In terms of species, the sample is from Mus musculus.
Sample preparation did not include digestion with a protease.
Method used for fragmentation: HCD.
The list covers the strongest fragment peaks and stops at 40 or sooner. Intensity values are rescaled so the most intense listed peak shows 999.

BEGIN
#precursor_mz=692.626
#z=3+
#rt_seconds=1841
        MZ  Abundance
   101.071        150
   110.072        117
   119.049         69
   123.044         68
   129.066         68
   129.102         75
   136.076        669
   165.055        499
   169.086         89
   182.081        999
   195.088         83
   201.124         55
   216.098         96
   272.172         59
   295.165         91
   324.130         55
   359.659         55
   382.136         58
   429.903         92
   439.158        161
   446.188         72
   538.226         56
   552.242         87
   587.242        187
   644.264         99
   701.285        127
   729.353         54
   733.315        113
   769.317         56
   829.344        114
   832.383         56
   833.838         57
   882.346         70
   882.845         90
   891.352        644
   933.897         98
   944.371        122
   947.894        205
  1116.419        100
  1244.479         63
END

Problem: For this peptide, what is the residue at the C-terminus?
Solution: Tyrosine [Y].

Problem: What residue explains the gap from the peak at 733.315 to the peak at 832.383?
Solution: gap=99.068; residue=valine (V); residue mass=99.068

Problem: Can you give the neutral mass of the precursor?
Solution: Using (m/z − 1.00728) × 3, the mass is 2074.856 Da.

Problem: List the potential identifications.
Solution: ARDEDGGQDGDQVGHEDLY
Est. probability: 99%

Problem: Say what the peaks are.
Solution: y1+ at 182.08; y2+ at 295.17; y6+ at 733.32; y7+ at 832.38; b5+ at 587.24; b6+ at 644.26; b7+ at 701.29; b8+ at 829.34; b9+ at 944.37; b11+ at 1116.42; b12+ at 1244.48; b15++ at 769.32; b16++ at 833.84; b17++ at 891.35; b18++ at 947.89; b17-H2O++ at 882.35; b17-NH3++ at 882.85; internal GH at 195.09; internal GHE at 324.13; internal HED at 382.14; internal GHED at 439.16; immonium Q at 101.07; immonium H at 110.07; immonium Y at 136.08

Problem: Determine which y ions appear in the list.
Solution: y1, y2, y6 and y7.

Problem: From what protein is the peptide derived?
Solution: Proenkephalin-B (Pdyn, O35417), residues 181 to 199.